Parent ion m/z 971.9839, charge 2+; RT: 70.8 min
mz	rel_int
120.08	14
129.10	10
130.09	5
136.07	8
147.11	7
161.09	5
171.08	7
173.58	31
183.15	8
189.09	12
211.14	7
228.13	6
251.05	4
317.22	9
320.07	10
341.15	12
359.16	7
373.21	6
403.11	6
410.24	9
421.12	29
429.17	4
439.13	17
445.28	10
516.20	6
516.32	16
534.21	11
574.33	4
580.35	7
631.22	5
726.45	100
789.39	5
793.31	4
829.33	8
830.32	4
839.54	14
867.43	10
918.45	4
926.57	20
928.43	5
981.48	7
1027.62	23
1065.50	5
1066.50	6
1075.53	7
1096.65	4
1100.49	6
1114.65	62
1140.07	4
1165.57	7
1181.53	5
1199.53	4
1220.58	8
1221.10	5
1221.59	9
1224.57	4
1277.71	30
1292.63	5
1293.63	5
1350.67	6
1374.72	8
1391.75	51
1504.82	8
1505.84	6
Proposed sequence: STC[Methylthio]TINYSTSLPLAQGIK
Match probability: 99%
Calculated mass: 1941.9540 Da
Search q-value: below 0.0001
From protein: Alpha-aminoadipic semialdehyde dehydrogenase (Aldh7a1, Q9DBF1)
Residues: 520-537
Organism: Mus musculus
Observed mass: 1941.953 Da
Matched peaks:
m/z 129.10: y1-H2O
m/z 130.09: y1-NH3
m/z 136.07: immonium Y
m/z 147.11: y1
m/z 161.09: a2
m/z 171.08: b2-H2O
m/z 183.15: LP-CO internal
m/z 189.09: b2
m/z 211.14: LP internal
m/z 228.13: IN internal
m/z 251.05: TC[Methylthio] internal
m/z 317.22: y3
m/z 320.07: b3-H2O
m/z 410.24: PLAQ internal
m/z 421.12: b4-H2O
m/z 439.13: b4
m/z 445.28: y4
m/z 516.32: y5
m/z 534.21: b5-H2O
m/z 580.35: PLAQGI internal
m/z 726.45: y7
m/z 829.33: b7
m/z 839.54: y8
m/z 926.57: y9
m/z 1027.62: y10
m/z 1096.65: y11-H2O
m/z 1114.65: y11
m/z 1277.71: y12
m/z 1374.72: y13-NH3
m/z 1391.75: y13

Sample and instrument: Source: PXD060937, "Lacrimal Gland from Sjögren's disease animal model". Organism: Mus musculus. The study compares the lacrimal gland proteome of a mouse model of Sjögren's disease and aqueous-deficient dry eye with wild-type control mice. Lacrimal glands from 38-week-old male NOD-derived NOR/LtJ mice and age- and sex-matched BALB/c controls were analysed by label-free quantitative proteomics. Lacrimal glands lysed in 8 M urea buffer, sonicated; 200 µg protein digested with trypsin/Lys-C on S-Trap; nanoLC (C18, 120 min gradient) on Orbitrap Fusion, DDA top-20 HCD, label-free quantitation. Sample conditions: material: lacrimal gland; strain: BALB/c; health: healthy control; time: 38 weeks of age; extract: urea lysate, S-Trap tryptic digest. The enzyme used for digestion was trypsin. Run on Orbitrap Fusion ETD, fragmented with HCD.